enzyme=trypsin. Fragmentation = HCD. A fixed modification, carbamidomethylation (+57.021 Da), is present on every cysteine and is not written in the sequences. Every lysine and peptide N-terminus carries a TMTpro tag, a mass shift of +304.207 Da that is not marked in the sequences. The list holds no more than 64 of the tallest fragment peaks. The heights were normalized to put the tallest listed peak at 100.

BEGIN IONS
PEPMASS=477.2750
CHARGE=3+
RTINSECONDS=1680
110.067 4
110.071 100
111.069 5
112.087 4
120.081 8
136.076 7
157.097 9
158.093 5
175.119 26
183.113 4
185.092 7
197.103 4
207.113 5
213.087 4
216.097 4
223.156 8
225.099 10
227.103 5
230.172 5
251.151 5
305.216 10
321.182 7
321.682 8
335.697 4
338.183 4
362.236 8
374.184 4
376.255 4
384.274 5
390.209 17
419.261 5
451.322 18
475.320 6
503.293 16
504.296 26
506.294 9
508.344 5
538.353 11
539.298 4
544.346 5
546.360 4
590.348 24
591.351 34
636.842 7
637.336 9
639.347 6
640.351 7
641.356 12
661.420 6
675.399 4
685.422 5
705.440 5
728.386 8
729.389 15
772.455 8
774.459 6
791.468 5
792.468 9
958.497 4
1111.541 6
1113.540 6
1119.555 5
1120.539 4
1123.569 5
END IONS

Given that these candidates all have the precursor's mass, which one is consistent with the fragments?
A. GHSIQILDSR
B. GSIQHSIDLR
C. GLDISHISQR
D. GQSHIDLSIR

C, peptide GLDISHISQR. Matched b and y ions per candidate: 2 for A, 2 for B, 7 for C and 2 for D.

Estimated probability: 99%
Ion assignments: y1 (175.119); y3 (390.209); y4 (503.293); y5 (640.351); b1 (362.236); b2 (475.320); b3 (590.348); y1-NH3 (158.093); b4-H2O (685.422); b5-H2O (772.455); internal-ISH (338.183); H immonium (110.071); R-NH3 immonium (112.087); tag ion (305.216)